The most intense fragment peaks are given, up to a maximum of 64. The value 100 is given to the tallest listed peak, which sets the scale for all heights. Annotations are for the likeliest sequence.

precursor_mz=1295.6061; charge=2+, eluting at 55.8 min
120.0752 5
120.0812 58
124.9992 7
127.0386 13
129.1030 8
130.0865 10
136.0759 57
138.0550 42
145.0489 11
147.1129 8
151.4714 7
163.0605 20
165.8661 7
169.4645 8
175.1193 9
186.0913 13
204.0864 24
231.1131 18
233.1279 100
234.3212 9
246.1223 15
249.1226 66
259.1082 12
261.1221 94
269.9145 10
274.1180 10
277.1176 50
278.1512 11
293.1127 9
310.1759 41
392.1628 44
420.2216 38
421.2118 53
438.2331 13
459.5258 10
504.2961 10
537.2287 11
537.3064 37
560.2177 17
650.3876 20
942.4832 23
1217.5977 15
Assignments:
147.1129	y1
310.1759	y2
438.2331	y3
537.3064	y4
650.3876	y5
942.4832	y7
277.1176	b2
129.1030	y1-H2O
130.0865	y1-NH3
420.2216	y3-H2O
421.2118	y3-NH3
259.1082	b2-H2O
249.1226	a2
233.1279	int(PY-CO)
261.1221	int(PY)
293.1127	int(EY)
392.1628	int(PYM)
120.0812	imm(F)
136.0759	imm(Y)
Peptide candidates:
#1 EFIPYMANEYNFQYELVQYK picked at isotope +1 90%
Taxon: Homo sapiens
Residues whose order the peaks leave open: E1-F2, I3-Q13, Y14-E15

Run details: Sample species: Homo sapiens. Digestion of the proteins employed trypsin. Fragmentation: HCD.